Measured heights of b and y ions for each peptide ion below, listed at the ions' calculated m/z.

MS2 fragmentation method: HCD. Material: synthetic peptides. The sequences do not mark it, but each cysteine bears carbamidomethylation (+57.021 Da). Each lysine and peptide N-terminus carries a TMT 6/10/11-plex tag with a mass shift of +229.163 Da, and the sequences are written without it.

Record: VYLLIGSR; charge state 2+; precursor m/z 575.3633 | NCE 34
175.119 579 y1
262.151 30 y2
319.172 150 y3
329.239 719 b1
432.257 140 y4
492.302 350 b2
545.341 190 y5
605.386 689 b3
658.425 220 y6
718.470 999 b4
821.488 869 y7
831.554 450 b5
888.576 220 b6
975.608 140 b7

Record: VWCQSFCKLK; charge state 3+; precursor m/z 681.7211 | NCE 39
329.239 999 b1
376.276 689 y1
423.812 80 y3^2
489.360 310 y2
503.828 170 y4^2
515.318 280 b2
577.362 140 y5^2
620.878 170 y6^2
675.349 170 b3
684.907 180 y7^2
764.923 330 y8^2
777.902 140 b8^2
803.407 120 b4
834.444 70 b9^2
846.618 60 y3
857.962 589 y9^2
890.439 110 b5
1006.648 120 y4
1037.508 30 b6
1153.717 40 y5
1197.538 30 b7
1240.749 60 y6
1368.807 30 y7

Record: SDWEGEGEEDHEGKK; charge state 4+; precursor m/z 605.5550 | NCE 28
317.202 20 b1
352.890 639 y5^3
367.270 40 y2^2
376.276 70 y1
391.233 310 y6^3
395.781 549 y3^2
432.229 230 b2
434.247 310 y7^3
460.302 559 y4^2
477.261 110 y8^3
496.268 999 y9^3
528.832 639 y5^2
539.282 140 y10^3
558.290 649 y11^3
586.345 539 y6^2
618.308 300 b3
650.867 480 y7^2
663.330 130 y13^3
681.981 40 b14^3
715.388 110 y8^2
743.899 430 y9^2
747.351 260 b4
750.807 70 b11^2
804.373 180 b5
808.420 70 y10^2
815.329 90 b12^2
836.931 200 y11^2
933.415 170 b6
990.437 60 b7
1248.522 30 b9
1363.549 40 b10

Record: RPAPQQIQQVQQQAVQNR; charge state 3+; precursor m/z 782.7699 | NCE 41
175.119 270 y1
193.639 10 b1^2
277.684 50 b3^2
289.162 110 y2
326.211 100 b4^2
386.271 250 b1
390.240 360 b5^2
417.220 200 y3
454.269 999 b6^2
483.324 20 b2
510.811 340 b7^2
516.289 170 y4
554.361 90 b3
574.841 629 b8^2
587.326 290 y5
638.870 430 b9^2
651.414 30 b4
688.404 100 b10^2
715.385 240 y6
752.433 110 b11^2
779.473 250 b5
816.463 40 b12^2
843.443 280 y7
907.531 300 b6
916.010 10 b14^2
971.502 410 y8
1020.615 110 b7
1070.570 240 y9
1086.595 10 b17^2
1148.674 110 b8
1198.629 160 y10
1276.732 60 b9
1326.687 130 y11
1375.801 20 b10
1439.771 30 y12
1567.830 10 y13

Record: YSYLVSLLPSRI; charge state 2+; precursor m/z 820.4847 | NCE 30
288.203 52 y2
375.235 52 y3
393.234 999 b1
472.288 853 y4
480.266 489 b2
585.372 302 y5
643.329 479 b3
698.456 146 y6
754.937 895 b11^2
756.413 728 b4
785.488 666 y7
855.481 697 b5
884.556 458 y8
942.513 354 b6
997.640 302 y9
1055.597 427 b7
1160.704 219 y10
1168.682 572 b8
1247.736 448 y11

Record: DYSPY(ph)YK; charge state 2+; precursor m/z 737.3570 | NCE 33
345.197 679 b1
376.276 290 y1
440.214 100 y4^2
483.730 20 y5^2
508.260 539 b2
539.339 120 y2
595.292 999 b3
692.345 20 b4
782.369 30 y3
879.422 729 y4
935.375 40 b5
966.453 280 y5
1098.438 50 b6
1129.517 150 y6

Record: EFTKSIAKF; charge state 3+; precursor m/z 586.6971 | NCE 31
359.213 363 b1
482.797 363 b4^2
506.281 182 b2
523.344 272 y2
526.313 454 b5^2
576.381 272 y6^2
582.855 726 b6^2
594.381 818 y3
607.329 91 b3
618.374 363 b7^2
626.905 454 y7^2
700.439 999 y8^2
707.465 182 y4
794.497 454 y5

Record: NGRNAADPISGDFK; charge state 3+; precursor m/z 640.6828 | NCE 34
279.172 10 b3^2
336.193 10 b4^2
376.276 50 y1
407.230 20 b6^2
464.744 999 b7^2
513.270 30 b8^2
523.344 90 y2
569.812 30 b9^2
613.328 10 b10^2
638.371 10 y3
695.393 30 y4
699.352 40 b12^2
782.425 80 y5
895.509 10 y6
928.480 30 b7
992.561 160 y7

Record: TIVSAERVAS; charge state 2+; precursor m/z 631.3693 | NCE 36
106.050 30 y1
177.087 160 y2
276.155 20 y3
331.218 699 b1
432.257 370 y4
444.302 430 b2
493.795 999 b7^2
543.370 400 b3
561.299 40 y5
578.848 450 b9^2
630.402 270 b4
632.336 90 y6
701.440 240 b5
719.368 190 y7
818.437 190 y8
830.482 170 b6
931.521 210 y9